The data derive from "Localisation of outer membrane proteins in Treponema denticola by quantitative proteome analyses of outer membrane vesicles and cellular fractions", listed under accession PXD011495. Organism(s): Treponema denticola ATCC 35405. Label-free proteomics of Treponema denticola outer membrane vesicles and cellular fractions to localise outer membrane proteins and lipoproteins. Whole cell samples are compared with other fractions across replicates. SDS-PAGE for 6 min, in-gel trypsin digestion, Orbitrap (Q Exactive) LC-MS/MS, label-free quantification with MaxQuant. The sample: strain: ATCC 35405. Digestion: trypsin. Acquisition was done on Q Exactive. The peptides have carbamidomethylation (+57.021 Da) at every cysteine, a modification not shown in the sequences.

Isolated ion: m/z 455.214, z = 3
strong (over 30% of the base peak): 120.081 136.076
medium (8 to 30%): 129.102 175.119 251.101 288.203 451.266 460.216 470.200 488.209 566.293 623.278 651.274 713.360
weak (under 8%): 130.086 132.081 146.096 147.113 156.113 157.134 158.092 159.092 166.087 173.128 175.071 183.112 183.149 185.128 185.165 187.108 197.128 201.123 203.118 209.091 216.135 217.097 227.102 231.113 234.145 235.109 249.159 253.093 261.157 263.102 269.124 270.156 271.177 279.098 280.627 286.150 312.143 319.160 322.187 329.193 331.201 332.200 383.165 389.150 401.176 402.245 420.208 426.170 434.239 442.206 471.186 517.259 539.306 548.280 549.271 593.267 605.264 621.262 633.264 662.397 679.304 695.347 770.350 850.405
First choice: ERDSYFDYLR
Est. probability: 99%
Calculated mass: 1362.6204 Da; Intensity explained: 75%; Cleavages seen: 8 of 9; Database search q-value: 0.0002; Protein: BON domain-containing protein (TDE_0009, Q73RS6); Location: 66-75; Measured neutral mass: 1362.620 Da
What each peak is: 175.119 y1+ +R | 288.203 y2+ +L | 451.266 y3+ +Y | 566.293 y4+ +D | 713.360 y5+ +F | 286.150 b2+ +ER | 401.176 b3+ +D | 488.209 b4+ +S | 651.274 b5+ +Y | 158.092 y1-NH3+ | 271.177 y2-NH3+ | 434.239 y3-NH3+ | 548.280 y4-H2O+ | 549.271 y4-NH3+ | 695.347 y5-H2O+ | 269.124 b2-NH3+ | 383.165 b3-H2O+ | 470.200 b4-H2O+ | 471.186 b4-NH3+ | 633.264 b5-H2O+ | 460.216 a4+ | 623.278 a5+ | 235.109 FD-CO internal | 251.101 SY internal | 263.102 FD internal | 279.098 DY internal | 120.081 imm. F | 136.076 imm. Y